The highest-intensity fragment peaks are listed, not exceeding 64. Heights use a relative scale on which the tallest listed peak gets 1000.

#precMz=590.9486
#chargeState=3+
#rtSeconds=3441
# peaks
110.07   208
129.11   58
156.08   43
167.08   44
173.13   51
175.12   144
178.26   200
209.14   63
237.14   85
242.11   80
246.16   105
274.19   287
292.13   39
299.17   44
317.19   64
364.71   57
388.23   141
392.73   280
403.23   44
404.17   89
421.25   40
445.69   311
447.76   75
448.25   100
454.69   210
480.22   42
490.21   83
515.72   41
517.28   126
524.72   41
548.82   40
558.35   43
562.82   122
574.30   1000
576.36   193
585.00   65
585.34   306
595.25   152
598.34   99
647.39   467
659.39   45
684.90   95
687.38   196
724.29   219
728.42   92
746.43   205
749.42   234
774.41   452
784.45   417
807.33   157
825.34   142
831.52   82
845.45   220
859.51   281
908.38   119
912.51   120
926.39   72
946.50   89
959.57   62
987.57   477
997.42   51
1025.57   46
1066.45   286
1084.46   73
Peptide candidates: {"HVAGDDETTASLGEAAAR": "99%"}
PTMs: none
Precursor mass error: +3.4 ppm
Cleavages seen: 14 of 17
Species: Rhizobium etli
Measured neutral mass: 1769.824 Da
Stretches of unproven order: H1-V2, A3-D5
Assignments: 175.12 = y1, 246.16 = y2, 317.19 = y3, 388.23 = y4, 517.28 = y5, 574.30 = y6, 687.38 = y7, 774.41 = y8, 845.45 = y9, 946.50 = y10, 237.14 = b2, 480.22 = b5, 595.25 = b6, 724.29 = b7, 825.34 = b8, 926.39 = b9, 997.42 = b10, 1084.46 = b11, 807.33 = b8-H2O, 404.17 = b8-H2O++, 908.38 = b9-H2O, 454.69 = b9-H2O++, 490.21 = b10-H2O++, 1066.45 = b11-H2O, 209.14 = a2, 110.07 = immonium H

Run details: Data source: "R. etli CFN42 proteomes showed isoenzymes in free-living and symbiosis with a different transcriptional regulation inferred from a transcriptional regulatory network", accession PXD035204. The specimen is from Rhizobium etli CFN 42. Conditions of this sample: strain: CFN42; material: bacteroids from root nodules; setting: symbiosis with Phaseolus vulgaris; time: 18 days post-inoculation. The proteins underwent trypsin digestion. Data were collected with HCD fragmentation on LTQ.